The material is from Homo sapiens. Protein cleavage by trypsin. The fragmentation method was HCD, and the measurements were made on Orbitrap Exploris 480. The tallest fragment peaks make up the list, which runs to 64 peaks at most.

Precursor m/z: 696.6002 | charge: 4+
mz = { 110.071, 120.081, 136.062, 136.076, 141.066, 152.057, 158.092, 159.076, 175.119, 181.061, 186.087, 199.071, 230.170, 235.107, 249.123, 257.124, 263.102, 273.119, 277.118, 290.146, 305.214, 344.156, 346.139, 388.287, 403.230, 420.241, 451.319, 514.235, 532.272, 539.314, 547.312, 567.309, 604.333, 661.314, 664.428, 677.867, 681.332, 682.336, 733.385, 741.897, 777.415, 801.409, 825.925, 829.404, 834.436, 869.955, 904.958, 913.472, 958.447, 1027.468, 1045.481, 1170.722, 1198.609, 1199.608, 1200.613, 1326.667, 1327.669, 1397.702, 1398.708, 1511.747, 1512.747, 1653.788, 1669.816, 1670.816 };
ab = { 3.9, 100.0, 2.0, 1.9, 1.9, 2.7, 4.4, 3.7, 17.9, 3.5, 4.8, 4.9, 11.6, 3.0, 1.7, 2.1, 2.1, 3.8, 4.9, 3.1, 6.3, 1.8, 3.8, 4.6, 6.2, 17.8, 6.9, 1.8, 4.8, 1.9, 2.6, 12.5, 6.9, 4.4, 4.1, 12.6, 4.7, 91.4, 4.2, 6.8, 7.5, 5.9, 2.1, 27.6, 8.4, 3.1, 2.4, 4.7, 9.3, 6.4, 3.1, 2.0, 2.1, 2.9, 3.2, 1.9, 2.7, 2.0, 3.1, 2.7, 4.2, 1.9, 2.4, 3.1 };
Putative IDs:
- (tmtpro)-DFDFESANAQFNK(tmtpro)EEIDR [high]
PTMs: a TMTpro tag on the N-terminus and a TMTpro tag on K13
Elemental formula: C110[13C]14H185N27[15N]4O41
Matched intensity: 82%
Protein: Protein LSM14 homolog A (LSM14A, Q8ND56)
Organism: Homo sapiens
Precursor neutral mass: 2782.372 Da
Assigned peaks: 120.081 [imm F] | 141.066 [internal SA-H2O] | 158.092 [y1-NH3] | 159.076 [internal SA] | 175.119 [y1] | 186.087 [internal AN] | 235.107 [internal FD-CO] | 249.123 [internal FE-CO] | 257.124 [internal ANA] | 263.102 [internal FD] | 273.119 [y2-NH3] | 277.118 [internal FE] | 290.146 [y2] | 305.214 [tag ion] | 344.156 [internal SANA] | 403.230 [y3] | 420.241 [b1] | 532.272 [y4] | 539.314 [a2] | 547.312 [y6++] | 567.309 [b2] | 604.333 [y7++] | 661.314 [y5] | 677.867 [y8++] | 682.336 [b3] | 733.385 [y9-NH3++] | 741.897 [y9++] | 777.415 [y10++] | 801.409 [a4] | 825.925 [y11-NH3++] | 829.404 [b4] | 834.436 [y11++] | 869.955 [y12++] | 904.958 [y13-NH3++] | 913.472 [y13++] | 958.447 [b5] | 1027.468 [b6-H2O] | 1045.481 [b6]